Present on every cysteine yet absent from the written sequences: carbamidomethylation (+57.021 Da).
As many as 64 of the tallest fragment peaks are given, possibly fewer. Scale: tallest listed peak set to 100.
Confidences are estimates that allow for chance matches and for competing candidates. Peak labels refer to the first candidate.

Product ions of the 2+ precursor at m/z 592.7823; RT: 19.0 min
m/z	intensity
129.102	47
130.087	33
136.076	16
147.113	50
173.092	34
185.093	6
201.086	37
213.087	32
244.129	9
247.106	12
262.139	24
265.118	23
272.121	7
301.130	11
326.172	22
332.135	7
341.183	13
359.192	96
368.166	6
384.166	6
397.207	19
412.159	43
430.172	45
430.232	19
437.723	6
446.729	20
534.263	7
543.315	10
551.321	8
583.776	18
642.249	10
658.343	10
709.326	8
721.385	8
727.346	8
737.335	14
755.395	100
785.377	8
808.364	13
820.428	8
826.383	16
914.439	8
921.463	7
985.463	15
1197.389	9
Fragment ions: 147.113 y1 +K; 262.139 y2 +D; 359.192 y3 +P; 430.232 y4 +A; 543.315 y5 +I; 658.343 y6 +D; 755.395 y7 +P; 446.729 y8++ +H; 430.172 b3 +EYH; 642.249 b5 +PD; 826.383 b7 +IA; 129.102 y1-H2O; 130.087 y1-NH3; 244.129 y2-H2O; 341.183 y3-H2O; 437.723 y8-H2O++; 412.159 b3-H2O; 737.335 b6-H2O; 808.364 b7-H2O; 265.118 a2; 583.776 precursor-H2O++; 185.093 int. PD-CO; 213.087 int. PD; 301.130 int. YH; 326.172 int. PDI; 397.207 int. PDIA; 136.076 imm Y
Call: EYHPDIAPDK, firm
PTMs: none
Molecular formula: C53H77N13O18
Calculated monoisotopic mass: 1183.5510 Da
Bond coverage: 8 of 9
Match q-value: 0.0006
Observed mass: 1183.550 Da
Order not fixed by the main ion series: E1-Y2

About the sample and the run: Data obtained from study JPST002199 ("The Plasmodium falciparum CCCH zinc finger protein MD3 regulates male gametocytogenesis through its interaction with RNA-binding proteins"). Experimental condition: organism: Plasmodium falciparum. Enzymatic digestion was performed using trypsin. Peptides were fragmented with HCD.